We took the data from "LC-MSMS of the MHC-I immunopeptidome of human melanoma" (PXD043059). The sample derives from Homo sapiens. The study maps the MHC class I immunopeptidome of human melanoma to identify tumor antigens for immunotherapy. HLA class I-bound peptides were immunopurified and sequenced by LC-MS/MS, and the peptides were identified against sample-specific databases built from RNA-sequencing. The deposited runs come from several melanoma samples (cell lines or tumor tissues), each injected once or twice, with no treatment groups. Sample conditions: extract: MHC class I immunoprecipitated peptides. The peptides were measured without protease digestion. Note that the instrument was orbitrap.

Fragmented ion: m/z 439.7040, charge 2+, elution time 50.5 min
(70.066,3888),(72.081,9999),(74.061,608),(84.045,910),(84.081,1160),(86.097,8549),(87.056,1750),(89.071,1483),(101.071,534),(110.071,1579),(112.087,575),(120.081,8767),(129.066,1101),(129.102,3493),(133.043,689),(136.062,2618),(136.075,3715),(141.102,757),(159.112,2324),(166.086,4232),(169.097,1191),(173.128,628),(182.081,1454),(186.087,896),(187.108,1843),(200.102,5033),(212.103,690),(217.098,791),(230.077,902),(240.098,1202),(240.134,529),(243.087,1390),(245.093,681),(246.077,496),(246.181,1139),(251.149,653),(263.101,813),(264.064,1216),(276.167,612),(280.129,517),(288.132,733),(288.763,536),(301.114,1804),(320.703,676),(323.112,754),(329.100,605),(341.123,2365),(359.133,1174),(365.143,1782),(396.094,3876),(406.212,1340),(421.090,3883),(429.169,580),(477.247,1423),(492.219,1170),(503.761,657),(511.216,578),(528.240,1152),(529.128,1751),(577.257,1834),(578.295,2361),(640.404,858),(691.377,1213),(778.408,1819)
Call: AQVDGGANF
Probability correct: 95%
Formula: C37H55N11O14 | Explained intensity: 33% | Bond coverage: 4 of 8 | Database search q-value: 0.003 | Protein match: Oxygen-dependent coproporphyrinogen-III oxidase, mitochondrial (CPOX, P36551) | Residues: 168-176 | Species: Homo sapiens
Matched peaks: 72.081: imm(V); 84.045: imm(Q-NH3); 87.056: imm(N); 101.071: imm(Q); 120.081: imm(F); 166.086: y1; 186.087: int(GGA); 200.102: b2; 230.077: int(DGG); 263.101: y2-NH3; 280.129: y2; 301.114: int(DGGA); 511.216: b6-NH3; 528.240: b6